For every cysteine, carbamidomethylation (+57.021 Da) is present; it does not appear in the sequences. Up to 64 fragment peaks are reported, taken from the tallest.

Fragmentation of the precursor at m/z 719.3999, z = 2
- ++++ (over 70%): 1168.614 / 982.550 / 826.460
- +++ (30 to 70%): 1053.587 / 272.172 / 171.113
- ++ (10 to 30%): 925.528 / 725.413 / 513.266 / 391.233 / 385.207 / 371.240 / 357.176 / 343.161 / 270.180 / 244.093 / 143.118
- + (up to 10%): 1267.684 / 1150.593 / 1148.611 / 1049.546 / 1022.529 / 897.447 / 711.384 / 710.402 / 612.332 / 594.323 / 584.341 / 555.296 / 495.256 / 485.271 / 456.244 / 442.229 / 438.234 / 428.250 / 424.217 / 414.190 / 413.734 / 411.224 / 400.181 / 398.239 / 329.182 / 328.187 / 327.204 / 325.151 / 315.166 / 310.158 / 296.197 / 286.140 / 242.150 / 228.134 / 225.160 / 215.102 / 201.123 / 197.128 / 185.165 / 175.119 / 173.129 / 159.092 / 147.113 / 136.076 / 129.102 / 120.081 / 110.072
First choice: GLVDAGVTK(bio)VPR
Assignment confidence: 90%
Elemental formula: C63H108N18O18S; Monoisotopic mass: 1436.7810 Da; Explained intensity: 85%; Measured neutral mass: 1436.785 Da; Residues whose order the peaks leave open: G1-L2
Peak labels:
143.118	a2+
171.113	b2+
173.129	internal VT-CO
175.119	y1+
197.128	internal VP
201.123	internal VT
215.102	internal VD
228.134	internal AGV
244.093	internal DAG
270.180	b3+
272.172	y2+
286.140	internal VDA
328.187	internal LVD
329.182	internal AGVT
343.161	internal VDAG
371.240	y3+
385.207	b4+
428.250	a5+
438.234	b5-H2O+
456.244	b5+
485.271	a6+
495.256	b6-H2O+
513.266	b6+
555.296	internal VTK(bio)
584.341	a7+
594.323	b7-H2O+
612.332	b7+
725.413	y4+
826.460	y5+
925.528	y6+
982.550	y7+
1049.546	b9-H2O+
1053.587	y8+
1148.611	b10-H2O+
1150.593	y9-H2O+
1168.614	y9+
1267.684	y10+

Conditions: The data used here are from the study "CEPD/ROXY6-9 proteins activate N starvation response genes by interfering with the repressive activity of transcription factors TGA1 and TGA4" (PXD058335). This sample is of Arabidopsis thaliana origin. The proteins were cleaved with trypsin. Source instrument: Q Exactive HF. Processing: isotope clusters collapsed and converted to charge 1; other peaks left as measured.